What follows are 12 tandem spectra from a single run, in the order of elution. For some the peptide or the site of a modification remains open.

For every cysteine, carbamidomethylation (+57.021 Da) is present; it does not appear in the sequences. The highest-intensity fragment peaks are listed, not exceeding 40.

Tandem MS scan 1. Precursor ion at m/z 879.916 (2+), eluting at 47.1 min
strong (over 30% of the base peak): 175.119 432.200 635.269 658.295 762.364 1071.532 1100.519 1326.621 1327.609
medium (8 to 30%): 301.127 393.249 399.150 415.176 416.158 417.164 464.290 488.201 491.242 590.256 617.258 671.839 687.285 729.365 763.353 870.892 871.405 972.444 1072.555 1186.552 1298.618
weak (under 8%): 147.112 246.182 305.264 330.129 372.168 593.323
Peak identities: no ion series assigned
Call: unknown
Several fragments fit a peptide of similar m/z: YHDRDVWKPEPCR [z=2] - 175.12 y1; 301.13 b2; 416.16 b3; 432.20 y3; 658.30 y5; 687.29 b5; 1326.62 b10

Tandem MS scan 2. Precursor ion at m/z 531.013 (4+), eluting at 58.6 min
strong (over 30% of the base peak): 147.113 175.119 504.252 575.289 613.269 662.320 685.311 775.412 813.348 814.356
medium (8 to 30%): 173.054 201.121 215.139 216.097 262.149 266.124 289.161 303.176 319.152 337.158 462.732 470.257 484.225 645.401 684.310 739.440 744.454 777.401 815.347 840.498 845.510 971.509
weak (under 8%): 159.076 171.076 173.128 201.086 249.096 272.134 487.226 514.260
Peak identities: no ion series assigned
Call: no reliable match

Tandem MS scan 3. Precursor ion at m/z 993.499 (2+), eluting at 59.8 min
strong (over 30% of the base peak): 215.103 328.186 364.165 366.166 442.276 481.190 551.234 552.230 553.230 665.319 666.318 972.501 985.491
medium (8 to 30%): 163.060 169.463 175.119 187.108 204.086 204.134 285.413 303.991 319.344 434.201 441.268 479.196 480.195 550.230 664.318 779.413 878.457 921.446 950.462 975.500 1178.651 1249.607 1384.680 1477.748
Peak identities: no ion series assigned
Call: unknown

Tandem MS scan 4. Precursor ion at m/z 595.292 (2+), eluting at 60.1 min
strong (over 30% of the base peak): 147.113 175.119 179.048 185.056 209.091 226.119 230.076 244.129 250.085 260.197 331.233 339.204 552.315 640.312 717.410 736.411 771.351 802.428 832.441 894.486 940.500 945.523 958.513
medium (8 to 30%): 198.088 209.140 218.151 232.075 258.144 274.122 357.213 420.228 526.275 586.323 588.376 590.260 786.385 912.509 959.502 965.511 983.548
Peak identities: no ion series assigned
Call: no reliable match

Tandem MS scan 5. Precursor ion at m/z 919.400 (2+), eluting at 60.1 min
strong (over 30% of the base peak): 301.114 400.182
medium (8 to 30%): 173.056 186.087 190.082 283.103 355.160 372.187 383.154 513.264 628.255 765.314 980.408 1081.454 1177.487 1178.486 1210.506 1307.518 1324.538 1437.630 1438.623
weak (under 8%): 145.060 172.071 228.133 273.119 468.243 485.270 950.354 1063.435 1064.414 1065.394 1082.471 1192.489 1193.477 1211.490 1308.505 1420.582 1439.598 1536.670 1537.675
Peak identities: no ion series assigned
Call: unassigned

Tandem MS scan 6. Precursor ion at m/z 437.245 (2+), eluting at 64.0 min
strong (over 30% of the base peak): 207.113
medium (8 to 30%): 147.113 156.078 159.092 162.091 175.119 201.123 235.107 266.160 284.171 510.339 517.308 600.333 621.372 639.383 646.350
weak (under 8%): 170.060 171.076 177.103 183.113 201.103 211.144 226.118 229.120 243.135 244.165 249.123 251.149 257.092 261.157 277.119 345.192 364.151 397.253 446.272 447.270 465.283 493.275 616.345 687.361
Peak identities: 147.11 y1 +K; 284.17 y2 +H; 397.25 y3 +I; 201.12 b2 +VT; 266.16 y2-H2O; 183.11 b2-H2O
Call: VTFEIHK
Reliability: possible
Alternative assignments: none

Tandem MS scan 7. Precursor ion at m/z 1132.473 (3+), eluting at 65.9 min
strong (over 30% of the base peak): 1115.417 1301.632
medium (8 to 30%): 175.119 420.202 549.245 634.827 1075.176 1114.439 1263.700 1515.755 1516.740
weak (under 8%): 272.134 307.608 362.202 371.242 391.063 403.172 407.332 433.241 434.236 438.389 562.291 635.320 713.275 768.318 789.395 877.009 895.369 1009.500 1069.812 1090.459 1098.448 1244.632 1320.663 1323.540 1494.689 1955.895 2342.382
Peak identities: no ion series assigned
Call: no reliable match

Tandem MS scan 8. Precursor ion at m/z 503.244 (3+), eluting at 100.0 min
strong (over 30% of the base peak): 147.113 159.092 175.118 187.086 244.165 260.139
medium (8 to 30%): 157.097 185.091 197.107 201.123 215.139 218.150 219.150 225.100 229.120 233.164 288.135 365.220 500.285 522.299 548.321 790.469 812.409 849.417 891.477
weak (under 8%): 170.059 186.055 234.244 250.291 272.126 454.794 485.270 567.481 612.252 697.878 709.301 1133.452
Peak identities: 147.11 y1 +K; 218.15 y2 +A; 365.22 y3 +F; 812.41 y6 +NWF; 288.14 b2 +TW; 201.12 y2-NH3; 260.14 a2; 272.13 PSS internal; 709.30 PSSHNW internal; 159.09 Imm-W
Call: TWPSSHNWFFAK
Reliability: likely
Alternative assignments: none

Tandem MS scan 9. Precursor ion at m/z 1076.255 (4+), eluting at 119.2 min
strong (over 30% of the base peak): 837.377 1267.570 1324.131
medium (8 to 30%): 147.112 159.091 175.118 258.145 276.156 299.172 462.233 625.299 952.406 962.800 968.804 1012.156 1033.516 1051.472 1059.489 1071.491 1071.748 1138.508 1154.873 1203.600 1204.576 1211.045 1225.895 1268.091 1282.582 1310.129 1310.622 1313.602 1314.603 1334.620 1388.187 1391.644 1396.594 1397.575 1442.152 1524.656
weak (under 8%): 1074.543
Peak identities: no ion series assigned
Call: none found

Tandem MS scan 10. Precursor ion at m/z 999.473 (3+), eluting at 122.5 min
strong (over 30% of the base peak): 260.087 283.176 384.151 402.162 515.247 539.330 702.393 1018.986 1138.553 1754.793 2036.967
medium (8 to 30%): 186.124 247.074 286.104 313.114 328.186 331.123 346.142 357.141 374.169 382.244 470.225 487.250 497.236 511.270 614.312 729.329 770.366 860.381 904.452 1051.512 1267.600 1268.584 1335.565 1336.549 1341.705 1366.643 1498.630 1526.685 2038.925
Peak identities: no ion series assigned
Call: unknown

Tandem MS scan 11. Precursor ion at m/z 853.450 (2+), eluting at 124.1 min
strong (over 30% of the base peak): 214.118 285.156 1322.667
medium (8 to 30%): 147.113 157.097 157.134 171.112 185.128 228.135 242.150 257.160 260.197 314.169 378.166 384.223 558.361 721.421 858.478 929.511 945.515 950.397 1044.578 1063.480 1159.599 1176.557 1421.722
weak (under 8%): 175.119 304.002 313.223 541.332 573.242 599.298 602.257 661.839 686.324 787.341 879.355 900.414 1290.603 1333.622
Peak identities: no ion series assigned
Call: unassigned

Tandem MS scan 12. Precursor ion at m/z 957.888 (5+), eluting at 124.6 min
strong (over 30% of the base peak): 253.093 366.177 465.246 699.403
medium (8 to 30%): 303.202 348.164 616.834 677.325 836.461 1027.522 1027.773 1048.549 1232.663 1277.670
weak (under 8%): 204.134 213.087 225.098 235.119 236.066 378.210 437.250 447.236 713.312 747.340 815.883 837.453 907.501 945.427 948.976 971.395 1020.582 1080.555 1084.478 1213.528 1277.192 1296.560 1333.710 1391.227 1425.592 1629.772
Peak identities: no ion series assigned
Call: not identified

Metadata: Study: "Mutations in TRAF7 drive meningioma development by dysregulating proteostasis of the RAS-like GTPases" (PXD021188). Sample organism: Homo sapiens. Sample conditions: material: primary meningeal cells; extract: tryptic digest, total proteome. Protease used: trypsin. MS instrument: Q Exactive HF.